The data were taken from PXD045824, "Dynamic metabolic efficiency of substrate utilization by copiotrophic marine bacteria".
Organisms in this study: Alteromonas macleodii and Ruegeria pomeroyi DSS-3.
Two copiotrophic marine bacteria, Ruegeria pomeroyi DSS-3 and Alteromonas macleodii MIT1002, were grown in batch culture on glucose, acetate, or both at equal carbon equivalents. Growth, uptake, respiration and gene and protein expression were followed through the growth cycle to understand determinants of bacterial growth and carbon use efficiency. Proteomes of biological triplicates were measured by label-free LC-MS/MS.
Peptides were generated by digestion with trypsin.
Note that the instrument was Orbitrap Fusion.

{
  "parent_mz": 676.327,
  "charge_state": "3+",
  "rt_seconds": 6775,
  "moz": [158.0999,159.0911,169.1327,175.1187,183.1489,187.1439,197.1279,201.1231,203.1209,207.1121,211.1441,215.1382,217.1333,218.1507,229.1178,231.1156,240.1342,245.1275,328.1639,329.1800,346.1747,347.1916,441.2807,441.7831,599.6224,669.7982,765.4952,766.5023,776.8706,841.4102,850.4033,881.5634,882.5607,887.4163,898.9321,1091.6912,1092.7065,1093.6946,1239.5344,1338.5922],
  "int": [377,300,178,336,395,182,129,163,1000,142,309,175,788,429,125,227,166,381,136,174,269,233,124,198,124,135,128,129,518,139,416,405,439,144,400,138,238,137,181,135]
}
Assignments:
* 218.1507 = y2 +AK
* 347.1916 = y3 +E
* 1239.5344 = y12
* 1338.5922 = y13 +V
* 669.7982 = y13^2+
* 776.8706 = y15^2+ +TI
* 850.4033 = y16^2+ +F
* 898.9321 = y17^2+ +P
* 599.6224 = y17^3+
* 231.1156 = b2 +MV
* 328.1639 = b3 +P
* 201.1231 = y2-NH3
* 329.1800 = y3-H2O
* 203.1209 = a2
* 169.1327 = internal VP-CO
* 187.1439 = internal TI-CO
* 197.1279 = internal VP
* 215.1382 = internal TI
* 217.1333 = internal PF-CO
* 229.1178 = internal VE
* 245.1275 = internal PF
* 346.1747 = internal PFT
* 159.0911 = imm W
Match: MVPFTIVNGGNGDAWVEAK with a sodium ion in place of a proton (+21.982 Da) (unlocalised), tentative
Precursor neutral mass: 2025.959 Da